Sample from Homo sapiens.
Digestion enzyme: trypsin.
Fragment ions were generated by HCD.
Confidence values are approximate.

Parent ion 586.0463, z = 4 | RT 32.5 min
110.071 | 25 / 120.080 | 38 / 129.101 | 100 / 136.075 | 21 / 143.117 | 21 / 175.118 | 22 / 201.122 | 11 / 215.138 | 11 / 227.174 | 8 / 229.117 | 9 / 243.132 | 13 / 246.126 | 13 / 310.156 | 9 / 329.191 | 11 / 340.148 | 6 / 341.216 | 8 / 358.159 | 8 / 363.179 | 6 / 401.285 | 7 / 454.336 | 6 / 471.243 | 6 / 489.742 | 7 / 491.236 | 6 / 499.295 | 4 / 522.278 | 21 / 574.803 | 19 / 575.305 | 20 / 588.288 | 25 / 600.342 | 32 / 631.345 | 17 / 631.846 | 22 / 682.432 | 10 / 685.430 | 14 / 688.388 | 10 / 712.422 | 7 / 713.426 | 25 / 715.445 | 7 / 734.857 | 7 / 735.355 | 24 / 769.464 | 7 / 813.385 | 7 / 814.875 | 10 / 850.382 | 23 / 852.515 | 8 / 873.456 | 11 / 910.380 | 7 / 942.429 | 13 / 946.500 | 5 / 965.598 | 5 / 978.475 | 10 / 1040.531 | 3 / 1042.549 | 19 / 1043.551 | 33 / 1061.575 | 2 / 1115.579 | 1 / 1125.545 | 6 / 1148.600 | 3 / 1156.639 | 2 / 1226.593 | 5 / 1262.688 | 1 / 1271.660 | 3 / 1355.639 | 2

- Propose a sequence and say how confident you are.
  1. LRTAGTIC(cam)LETFKDFPQMGR 99%

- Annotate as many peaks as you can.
  120.080 [immonium F]; 175.118 [y(1)]; 329.191 [internal-RTA]; 363.179 [y(3)]; 489.742 [y(8)^2]; 491.236 [y(4)]; 499.295 [b(5)]; 588.288 [y(5)]; 600.342 [b(6)]; 685.430 [a(7)]; 713.426 [b(7)]; 734.857 [y(12)^2]; 735.355 [y(6)]; 814.875 [y(13)^2]; 850.382 [y(7)]; 873.456 [b(8)]; 978.475 [y(8)]; 1115.579 [b(10)]; 1125.545 [y(9)]; 1226.593 [y(10)]; 1355.639 [y(11)]

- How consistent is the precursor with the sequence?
  The deviation from the calculated m/z of 586.0502 is -6.7 ppm.

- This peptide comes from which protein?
  Eukaryotic peptide chain release factor GTP-binding subunit ERF3B (GSPT2, Q8IYD1), residues 586 to 605; the same sequence is also encoded elsewhere (other genes: 1).

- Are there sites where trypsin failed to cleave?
  The number of missed sites is 2: after R2 and K13.

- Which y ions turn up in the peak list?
  y1, y3, y4, y5, y6, y7, y8, y9, y10, y11, y12 and y13.